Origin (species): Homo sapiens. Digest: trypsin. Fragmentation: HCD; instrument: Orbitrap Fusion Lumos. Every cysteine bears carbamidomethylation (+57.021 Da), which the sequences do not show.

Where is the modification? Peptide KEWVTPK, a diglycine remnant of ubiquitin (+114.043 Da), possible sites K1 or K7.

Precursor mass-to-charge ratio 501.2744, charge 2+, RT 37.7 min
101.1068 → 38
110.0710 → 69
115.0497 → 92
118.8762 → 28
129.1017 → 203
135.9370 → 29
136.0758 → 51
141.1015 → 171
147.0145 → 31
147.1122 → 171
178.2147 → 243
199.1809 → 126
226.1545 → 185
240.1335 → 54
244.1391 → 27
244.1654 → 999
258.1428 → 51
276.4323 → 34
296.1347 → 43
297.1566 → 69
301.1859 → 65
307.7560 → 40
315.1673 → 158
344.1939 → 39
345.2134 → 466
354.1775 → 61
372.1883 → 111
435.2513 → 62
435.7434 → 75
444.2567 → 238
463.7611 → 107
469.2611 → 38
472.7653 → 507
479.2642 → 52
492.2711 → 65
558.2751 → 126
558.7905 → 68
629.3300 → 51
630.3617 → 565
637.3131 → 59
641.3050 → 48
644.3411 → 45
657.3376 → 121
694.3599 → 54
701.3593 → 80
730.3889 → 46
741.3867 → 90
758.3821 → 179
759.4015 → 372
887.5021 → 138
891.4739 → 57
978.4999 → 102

Fits K1, not K7: y(2) at 244.1654, y(3) at 345.2134 and y(5) at 630.3617. The modification is placed on K1, which gives K(gg)EWVTPK.

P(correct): 99%
What each peak is:
101.1068,Imm-K
129.1017,y(1)-H2O
147.1122,y(1)
226.1545,y(2)-H2O
244.1654,y(2)
344.1939,a(2)
345.2134,y(3)
354.1775,b(2)-H2O
372.1883,b(2)
492.2711,precursor-H2O^2+
630.3617,y(5)
657.3376,b(4)
730.3889,a(5)
741.3867,y(6)-H2O
758.3821,b(5)
759.4015,y(6)